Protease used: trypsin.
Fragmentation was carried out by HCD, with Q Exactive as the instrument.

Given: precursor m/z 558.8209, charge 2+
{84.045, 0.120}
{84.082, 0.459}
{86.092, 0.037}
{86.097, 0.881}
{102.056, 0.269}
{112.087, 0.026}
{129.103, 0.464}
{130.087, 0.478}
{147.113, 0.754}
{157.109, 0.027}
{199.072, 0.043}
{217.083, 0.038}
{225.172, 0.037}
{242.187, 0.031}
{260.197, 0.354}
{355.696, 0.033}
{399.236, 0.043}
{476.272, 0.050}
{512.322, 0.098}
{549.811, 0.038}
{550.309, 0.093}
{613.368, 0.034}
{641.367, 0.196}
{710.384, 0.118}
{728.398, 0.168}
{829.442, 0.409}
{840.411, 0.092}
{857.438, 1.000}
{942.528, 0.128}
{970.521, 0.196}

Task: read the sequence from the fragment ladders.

For the precursor at m/z 558.8209 in charge state 2+, the neutral mass is 1115.627 Da.

y series (read from the C-terminus; start 19.018, water plus a proton):
y1 147.113: +128.095 = K
y2 260.197: +113.084 = L/I
y4 476.272: +216.075 = a mass that would fit C + L/I, or D + T, or E + S
Delta mass, final y ion to intact peptide (MH+): 640.36 = an unassigned stretch

The b series is read from the N-terminus and starts from a proton (1.007):
b? 399.236: +398.229 = an unassigned stretch
b? 512.322: +113.086 = L/I
b? 641.367: +129.045 = E
b? 728.398: +87.031 = S
b? 857.438: +129.040 = E
b? 970.521: +113.083 = L/I
Interval from the last b ion to the full peptide (MH+ less H2O): 128.10 = K

The steps fix {398.229}LESELK, where a mass stands for residues that they leave open. Leu and Ile weigh the same, so both are written L.

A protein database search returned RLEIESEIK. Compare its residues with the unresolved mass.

398.229 = RLE (calculated 398.228)
Whole peptide: calculated 1115.619 Da, measured 1115.627.

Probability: 99%
Fragment ions: 147.113 y1; 260.197 y2; 476.272 y4; 399.236 b3; 512.322 b4; 641.367 b5; 728.398 b6; 857.438 b7; 970.521 b8; 129.103 y1-18; 130.087 y1-17; 242.187 y2-18; 710.384 b6-18; 355.696 b6-18^2; 840.411 b7-17; 613.368 a5; 829.442 a7; 942.528 a8; 549.811 precursor-18^2; 550.309 precursor-17^2; 199.072 internal ES-18; 217.083 internal ES; 84.045 Imm-E-18; 84.082 Imm-K-17; 86.097 Imm-L/I; 102.056 Imm-E; 112.087 Imm-R-17